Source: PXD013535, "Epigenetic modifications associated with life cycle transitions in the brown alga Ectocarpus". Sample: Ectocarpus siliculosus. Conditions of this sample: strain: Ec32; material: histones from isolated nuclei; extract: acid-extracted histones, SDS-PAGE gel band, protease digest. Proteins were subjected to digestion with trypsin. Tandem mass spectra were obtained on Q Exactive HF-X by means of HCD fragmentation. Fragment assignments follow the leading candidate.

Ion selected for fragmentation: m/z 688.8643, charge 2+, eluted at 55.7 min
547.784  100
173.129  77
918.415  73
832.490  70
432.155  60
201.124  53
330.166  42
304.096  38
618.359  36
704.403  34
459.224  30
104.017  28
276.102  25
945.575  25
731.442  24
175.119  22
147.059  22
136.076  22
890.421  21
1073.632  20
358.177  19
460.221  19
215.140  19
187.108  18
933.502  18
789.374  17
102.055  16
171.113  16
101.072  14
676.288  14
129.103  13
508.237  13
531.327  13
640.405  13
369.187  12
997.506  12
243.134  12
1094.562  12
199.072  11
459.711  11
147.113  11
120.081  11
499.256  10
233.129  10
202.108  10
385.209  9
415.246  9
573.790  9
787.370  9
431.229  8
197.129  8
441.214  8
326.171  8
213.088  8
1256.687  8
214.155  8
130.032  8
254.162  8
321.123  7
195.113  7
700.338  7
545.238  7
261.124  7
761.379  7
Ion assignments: y8 (832.490); b3 (432.155); b2 (304.096); y6 (618.359); a2 (276.102); y9 (945.575); y7 (731.442); y1 (175.119); a1 (147.059); y10 (1073.632); imm E (102.055); imm Q (101.072); y5 (531.327); b4 (545.238)
Putative IDs: {"C[Propionamide]EQITISGSLVR": "more likely than not, 70%"}
Precursor neutral mass: 1375.714 Da